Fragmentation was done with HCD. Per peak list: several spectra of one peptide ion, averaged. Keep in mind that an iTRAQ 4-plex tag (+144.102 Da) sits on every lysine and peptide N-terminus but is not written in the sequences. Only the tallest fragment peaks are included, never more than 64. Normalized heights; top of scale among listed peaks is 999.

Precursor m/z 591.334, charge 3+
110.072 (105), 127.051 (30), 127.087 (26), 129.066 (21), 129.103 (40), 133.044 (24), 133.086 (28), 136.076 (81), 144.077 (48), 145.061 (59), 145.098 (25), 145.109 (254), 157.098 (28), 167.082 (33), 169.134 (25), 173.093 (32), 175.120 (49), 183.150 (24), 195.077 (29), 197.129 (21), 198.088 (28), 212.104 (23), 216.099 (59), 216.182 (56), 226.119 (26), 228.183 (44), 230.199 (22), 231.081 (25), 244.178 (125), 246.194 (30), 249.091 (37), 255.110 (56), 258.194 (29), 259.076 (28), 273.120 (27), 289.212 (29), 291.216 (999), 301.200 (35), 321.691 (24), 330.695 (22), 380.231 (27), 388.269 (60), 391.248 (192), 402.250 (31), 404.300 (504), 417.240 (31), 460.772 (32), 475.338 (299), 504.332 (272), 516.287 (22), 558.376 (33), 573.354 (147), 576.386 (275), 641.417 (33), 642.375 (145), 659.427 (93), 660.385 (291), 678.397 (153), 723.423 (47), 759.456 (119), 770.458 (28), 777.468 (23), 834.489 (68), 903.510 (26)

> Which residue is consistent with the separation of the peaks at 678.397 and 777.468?
Gap 99.071: valine (V), residue mass 99.068.

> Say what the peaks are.
291.216 = y1 +K, 404.300 = y2 +I, 475.338 = y3 +A, 576.386 = y4 +T, 723.423 = y5 +M(+15.99), 244.178 = b1 +V, 391.248 = b2 +F, 504.332 = b3 +L, 678.397 = b5 +SS, 777.468 = b6 +V, 834.489 = b7 +G, 558.376 = y4-H2O, 659.427 = y5-CH4SO, 417.240 = y6-H2O++, 573.354 = b4-H2O, 660.385 = b5-H2O, 759.456 = b6-H2O, 903.510 = b8-H2O, 216.182 = a1, 127.051 = internal GS-H2O, 129.103 = internal VG-CO, 145.061 = internal GS, 145.098 = internal TA-CO, 157.098 = internal VG, 173.093 = internal TA, 198.088 = internal SQ-H2O, 216.099 = internal SQ, 231.081 = internal M(+15.99)T-H2O, 249.091 = internal M(+15.99)T, 255.110 = internal GSQ-H2O, 273.120 = internal GSQ, 145.109 = whole tag

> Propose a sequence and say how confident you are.
VFLSSVGSQM(+15.99)TAIK - 99%

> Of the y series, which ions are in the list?
y1, y2, y3, y4 and y5.

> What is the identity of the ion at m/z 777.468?
At m/z 777.468: b6, corresponding to the first 6 residues (VFLSSV), charge 1+.

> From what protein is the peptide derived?
High molecular weight rhoptry protein 3 (RhopH3, Q8I395), residues 187 to 200.

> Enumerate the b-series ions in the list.
b1, b2, b3, b5, b6 and b7.